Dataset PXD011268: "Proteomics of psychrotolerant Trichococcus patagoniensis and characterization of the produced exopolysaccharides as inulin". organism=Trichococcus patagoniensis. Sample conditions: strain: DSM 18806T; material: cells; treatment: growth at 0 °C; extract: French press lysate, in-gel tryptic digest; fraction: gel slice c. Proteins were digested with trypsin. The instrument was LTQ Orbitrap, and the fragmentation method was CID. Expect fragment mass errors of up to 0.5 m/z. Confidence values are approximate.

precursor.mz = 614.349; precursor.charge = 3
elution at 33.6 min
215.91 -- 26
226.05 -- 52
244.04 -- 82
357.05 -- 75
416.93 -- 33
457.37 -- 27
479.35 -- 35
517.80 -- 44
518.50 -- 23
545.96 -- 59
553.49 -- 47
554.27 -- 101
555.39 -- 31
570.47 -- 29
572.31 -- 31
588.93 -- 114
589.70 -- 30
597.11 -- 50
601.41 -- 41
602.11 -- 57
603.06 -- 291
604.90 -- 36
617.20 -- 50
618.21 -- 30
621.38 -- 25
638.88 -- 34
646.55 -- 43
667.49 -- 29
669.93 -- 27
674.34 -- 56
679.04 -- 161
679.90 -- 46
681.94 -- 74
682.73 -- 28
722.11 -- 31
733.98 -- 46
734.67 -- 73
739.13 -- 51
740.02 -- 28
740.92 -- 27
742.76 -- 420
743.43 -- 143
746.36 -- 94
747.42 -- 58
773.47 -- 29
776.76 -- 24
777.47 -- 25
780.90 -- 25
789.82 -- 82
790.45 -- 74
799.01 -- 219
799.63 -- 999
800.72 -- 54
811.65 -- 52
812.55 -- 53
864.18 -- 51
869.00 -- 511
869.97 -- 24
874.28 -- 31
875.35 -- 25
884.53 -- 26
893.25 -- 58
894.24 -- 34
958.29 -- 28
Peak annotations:
ion	m/z
b2-H2O	226.05
b2	244.04
b3	357.05
y10 2+	572.31
y6	674.34
y12 2+	679.04
y13 2+	742.76
b13-H2O 2+	746.36
y7	773.47
y14 2+	799.63
Call: NEIQNVELQVITKGQK
Reliability: almost certain
Modifications: none; Calculated mass: 1840.0054 Da; Matched intensity: 38%; Bond coverage: 6 of 15; Protein's organism: Trichococcus patagoniensis; Observed mass: 1840.025 Da